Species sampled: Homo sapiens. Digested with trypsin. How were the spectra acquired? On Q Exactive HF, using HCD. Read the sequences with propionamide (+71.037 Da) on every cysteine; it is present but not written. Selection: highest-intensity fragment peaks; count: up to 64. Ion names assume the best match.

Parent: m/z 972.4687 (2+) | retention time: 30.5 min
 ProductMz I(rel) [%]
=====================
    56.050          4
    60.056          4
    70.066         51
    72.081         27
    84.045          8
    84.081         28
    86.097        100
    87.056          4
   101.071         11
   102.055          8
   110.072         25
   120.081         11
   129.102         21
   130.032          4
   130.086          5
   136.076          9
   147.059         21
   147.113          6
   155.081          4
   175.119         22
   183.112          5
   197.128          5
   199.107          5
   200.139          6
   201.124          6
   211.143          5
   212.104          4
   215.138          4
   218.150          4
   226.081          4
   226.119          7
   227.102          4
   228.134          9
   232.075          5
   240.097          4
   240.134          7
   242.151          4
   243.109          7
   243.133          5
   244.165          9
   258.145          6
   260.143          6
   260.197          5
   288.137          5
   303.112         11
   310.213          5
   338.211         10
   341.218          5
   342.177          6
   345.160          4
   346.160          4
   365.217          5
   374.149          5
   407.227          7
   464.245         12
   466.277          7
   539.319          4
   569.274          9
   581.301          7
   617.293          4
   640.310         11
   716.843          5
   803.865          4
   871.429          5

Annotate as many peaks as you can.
[(175.12, "y1 +R"), (466.28, "y3 +KY"), (581.30, "y4 +D"), (617.29, "y10^2"), (716.84, "y13^2 +GAA"), (338.21, "b3 +[Gln->pyro-Glu]-QLL"), (569.27, "b5 +CG"), (640.31, "b6 +A"), (803.87, "b15^2"), (84.05, "a1"), (197.13, "a2"), (310.21, "a3"), (242.15, "int. AIG"), (303.11, "int. CGA"), (345.16, "int. LCG"), (374.15, "int. CGAA"), (84.08, "imm K-NH3"), (86.10, "imm L/I"), (101.07, "imm Q"), (102.06, "imm E"), (110.07, "imm H"), (136.08, "imm Y")]

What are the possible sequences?
[Gln->pyro-Glu]-QLLCGAAIGTHEDDKYR (99%)

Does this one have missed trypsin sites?
No cut occurred after K15, so the count is 1.

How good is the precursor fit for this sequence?
The error is +1.1 ppm, given a calculated m/z of 972.4676.